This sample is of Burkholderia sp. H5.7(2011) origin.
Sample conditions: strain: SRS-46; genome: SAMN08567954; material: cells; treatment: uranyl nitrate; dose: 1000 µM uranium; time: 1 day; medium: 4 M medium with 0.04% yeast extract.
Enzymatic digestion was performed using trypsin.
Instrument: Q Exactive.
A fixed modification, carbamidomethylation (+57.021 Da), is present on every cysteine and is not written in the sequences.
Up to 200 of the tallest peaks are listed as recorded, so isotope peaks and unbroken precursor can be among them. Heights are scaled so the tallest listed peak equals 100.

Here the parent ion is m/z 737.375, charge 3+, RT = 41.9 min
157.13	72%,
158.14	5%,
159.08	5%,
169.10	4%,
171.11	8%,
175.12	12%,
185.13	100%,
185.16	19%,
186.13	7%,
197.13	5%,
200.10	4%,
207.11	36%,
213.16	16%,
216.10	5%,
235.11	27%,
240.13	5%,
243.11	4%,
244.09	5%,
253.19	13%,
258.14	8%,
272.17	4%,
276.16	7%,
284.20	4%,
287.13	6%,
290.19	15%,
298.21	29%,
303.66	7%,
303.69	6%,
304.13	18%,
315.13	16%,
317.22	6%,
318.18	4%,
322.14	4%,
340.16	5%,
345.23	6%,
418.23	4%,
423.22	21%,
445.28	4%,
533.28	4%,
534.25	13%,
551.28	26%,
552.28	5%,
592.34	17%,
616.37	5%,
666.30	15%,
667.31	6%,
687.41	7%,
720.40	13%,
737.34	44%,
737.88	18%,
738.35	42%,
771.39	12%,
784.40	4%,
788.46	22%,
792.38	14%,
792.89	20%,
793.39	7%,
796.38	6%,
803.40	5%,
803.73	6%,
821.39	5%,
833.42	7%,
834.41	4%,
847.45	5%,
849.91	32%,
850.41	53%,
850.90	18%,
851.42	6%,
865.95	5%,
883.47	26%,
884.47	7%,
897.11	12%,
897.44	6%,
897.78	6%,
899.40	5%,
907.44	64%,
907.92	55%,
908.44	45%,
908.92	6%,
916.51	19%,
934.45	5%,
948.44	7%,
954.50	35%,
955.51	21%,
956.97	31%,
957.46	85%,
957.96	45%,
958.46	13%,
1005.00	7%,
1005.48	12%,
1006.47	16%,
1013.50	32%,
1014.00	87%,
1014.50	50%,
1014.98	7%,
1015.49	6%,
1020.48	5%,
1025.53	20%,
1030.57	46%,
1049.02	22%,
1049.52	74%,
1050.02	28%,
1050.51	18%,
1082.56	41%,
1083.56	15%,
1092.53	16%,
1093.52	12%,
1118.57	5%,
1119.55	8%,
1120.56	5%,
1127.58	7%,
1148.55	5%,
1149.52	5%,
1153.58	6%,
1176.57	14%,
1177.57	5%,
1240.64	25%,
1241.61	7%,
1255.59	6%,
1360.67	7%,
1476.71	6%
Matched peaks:
157.13  a2
158.14  a2 isotope
185.13  b2
186.13  b2 isotope
243.11  int GQG
258.14  y2-H2O
276.16  y2
284.20  int AIV
298.21  b3
315.13  int ADQ
423.22  y3
533.28  y4-H2O
534.25  y4-NH3
551.28  y4
552.28  y4 isotope
666.30  y5
667.31  y5 isotope
792.38  y14 2+
833.42  y7-NH3
849.91  y15 2+
850.41  y15 2+ isotope
850.90  y15 2+ 2nd isotope
907.44  y8
908.44  y8 isotope
948.44  y17-NH3 2+
956.97  y17 2+
1005.00  y18-NH3 2+
1013.50  y18 2+
1049.02  y19 2+
1092.53  y10
1093.52  y10 isotope
1118.57  b10
1255.59  y11
1360.67  b13
Candidates, best first:
#1 IAIVDDRTAYGQGLADQFEK (99%)
Calculated monoisotopic mass: 2209.1015 Da
Explained intensity: 34%
Bonds covered: 13 of 19
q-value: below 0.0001
Neutral mass: 2209.103 Da
Stretches of unproven order: V4-D5, R7-A9, G11-Q12, L14-A15, E19-K20